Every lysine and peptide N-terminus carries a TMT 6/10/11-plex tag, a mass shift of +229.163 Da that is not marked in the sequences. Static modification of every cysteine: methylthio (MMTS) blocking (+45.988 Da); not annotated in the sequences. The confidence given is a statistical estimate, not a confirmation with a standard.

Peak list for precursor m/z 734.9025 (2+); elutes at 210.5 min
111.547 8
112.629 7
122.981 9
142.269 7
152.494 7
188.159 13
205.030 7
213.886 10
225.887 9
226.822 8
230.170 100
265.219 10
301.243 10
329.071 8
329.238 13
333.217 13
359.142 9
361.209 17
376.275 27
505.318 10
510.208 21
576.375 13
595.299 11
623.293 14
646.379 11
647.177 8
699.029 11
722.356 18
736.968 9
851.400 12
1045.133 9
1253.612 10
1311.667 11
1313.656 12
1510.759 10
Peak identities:
230.170: whole tag
376.275: y1
510.208: b2
722.356: b4
361.209: b1
623.293: b3
333.217: a1
851.400: b5
595.299: a3
505.318: y2
Candidate: MCLVEIEK
Match confidence: near certain, 99%
Could also be: none
Modifications: only the fixed ones
Theoretical neutral mass: 1467.7905 Da
Precursor mass error: -0.0 ppm
Cleavages seen: 7 of 7
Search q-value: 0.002
Taxon: Oryctolagus cuniculus
Precursor neutral mass: 1467.790 Da
Order taken from the database: none

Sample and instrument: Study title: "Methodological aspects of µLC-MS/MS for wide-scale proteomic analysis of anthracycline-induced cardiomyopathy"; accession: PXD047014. The sample analysed here came from Oryctolagus cuniculus. The sample: strain: New Zealand White; material: left ventricular myocardium; tmt channels: daunorubicin-treated and saline control, 3 animals each. Protein digestion was performed with trypsin. How were the spectra acquired? On Q Exactive, using HCD.